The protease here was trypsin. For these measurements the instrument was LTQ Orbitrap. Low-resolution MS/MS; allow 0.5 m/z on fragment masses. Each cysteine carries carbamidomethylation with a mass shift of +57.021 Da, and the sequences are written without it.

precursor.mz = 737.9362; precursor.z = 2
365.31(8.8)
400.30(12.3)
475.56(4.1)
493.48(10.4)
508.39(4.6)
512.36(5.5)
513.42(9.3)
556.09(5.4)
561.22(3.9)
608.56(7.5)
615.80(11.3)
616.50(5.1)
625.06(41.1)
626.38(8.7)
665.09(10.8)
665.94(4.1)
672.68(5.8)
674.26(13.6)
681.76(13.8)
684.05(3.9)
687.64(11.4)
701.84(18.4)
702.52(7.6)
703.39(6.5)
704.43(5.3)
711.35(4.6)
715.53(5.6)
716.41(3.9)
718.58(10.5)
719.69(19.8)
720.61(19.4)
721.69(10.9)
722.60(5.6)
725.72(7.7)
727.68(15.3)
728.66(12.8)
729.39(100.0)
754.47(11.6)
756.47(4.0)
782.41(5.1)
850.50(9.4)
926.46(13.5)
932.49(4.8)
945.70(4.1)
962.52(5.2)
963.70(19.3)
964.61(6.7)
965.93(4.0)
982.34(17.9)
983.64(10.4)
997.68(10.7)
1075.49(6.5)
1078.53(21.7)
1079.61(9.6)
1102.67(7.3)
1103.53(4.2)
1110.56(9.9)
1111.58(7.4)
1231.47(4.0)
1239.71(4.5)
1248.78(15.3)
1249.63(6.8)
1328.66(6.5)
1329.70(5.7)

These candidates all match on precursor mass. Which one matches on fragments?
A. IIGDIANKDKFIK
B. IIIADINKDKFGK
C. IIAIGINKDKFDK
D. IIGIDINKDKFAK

Choice D (IIGIDINKDKFAK). Matched ions (b and y): 8 for A, 7 for B, 5 for C and 15 for D.

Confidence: 99%
Peaks accounted for: y3 = 365.31; y4 = 493.48; b5 = 512.36; y11-H2O 2+ = 615.80; y11 2+ = 625.06; b12 2+ = 665.09; a7 = 711.35; y7 or b8-NH3 = 850.50; y8 = 963.70; b9 = 982.34; y9 = 1078.53; y9 M+1 = 1079.61; b10 = 1110.56; b10 M+1 = 1111.58; b11-H2O = 1239.71; y11 = 1248.78; y11 M+1 = 1249.63; b12 = 1328.66; b12 M+1 = 1329.70